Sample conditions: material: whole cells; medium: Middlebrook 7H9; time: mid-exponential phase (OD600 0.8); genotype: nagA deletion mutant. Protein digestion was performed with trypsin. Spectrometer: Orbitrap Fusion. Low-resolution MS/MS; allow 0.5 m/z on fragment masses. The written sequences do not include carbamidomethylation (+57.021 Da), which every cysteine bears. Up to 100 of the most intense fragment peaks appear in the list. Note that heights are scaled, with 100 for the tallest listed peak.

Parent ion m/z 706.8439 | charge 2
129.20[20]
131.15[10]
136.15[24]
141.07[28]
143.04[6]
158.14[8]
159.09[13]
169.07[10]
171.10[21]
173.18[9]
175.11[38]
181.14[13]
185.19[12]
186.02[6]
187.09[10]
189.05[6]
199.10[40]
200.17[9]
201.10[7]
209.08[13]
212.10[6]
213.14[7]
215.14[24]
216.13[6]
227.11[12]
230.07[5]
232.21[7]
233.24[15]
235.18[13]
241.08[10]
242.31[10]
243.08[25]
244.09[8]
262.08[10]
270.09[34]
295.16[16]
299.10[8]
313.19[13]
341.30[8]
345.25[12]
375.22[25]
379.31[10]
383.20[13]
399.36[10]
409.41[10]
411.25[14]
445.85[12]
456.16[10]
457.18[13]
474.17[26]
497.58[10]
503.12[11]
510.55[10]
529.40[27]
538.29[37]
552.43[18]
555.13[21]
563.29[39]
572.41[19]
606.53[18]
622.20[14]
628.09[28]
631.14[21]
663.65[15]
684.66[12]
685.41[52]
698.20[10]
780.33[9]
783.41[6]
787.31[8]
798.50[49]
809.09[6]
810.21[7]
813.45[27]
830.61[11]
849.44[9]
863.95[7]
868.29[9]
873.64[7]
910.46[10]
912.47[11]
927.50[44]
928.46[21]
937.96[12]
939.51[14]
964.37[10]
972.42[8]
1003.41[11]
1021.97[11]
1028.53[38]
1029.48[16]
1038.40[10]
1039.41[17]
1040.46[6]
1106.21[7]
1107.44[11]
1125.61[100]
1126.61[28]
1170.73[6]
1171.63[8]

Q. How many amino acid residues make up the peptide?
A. 12 residues long.

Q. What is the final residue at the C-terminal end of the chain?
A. R (arginine).

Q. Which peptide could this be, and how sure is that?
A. ASEPTNQFYLSR
How sure: 0.99

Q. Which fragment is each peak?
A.
a2 131.15
imm(Y) 136.15
b2-H2O 141.07
y1-NH3 158.14
b2 159.09
y1 175.11
y2 262.08
b3-H2O 270.09
y3 375.22
y4 538.29
y9^2+ 563.29
y5 685.41
y6 813.45
y7-NH3 910.46
y7 927.50
y7 13C 928.46
y8 1028.53
y8 13C 1029.48
b9 1038.40
y9 1125.61
y9 13C 1126.61

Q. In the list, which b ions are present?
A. b2 and b9.

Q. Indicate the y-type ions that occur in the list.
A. y1, y2, y3, y4, y5, y6, y7, y8 and y9.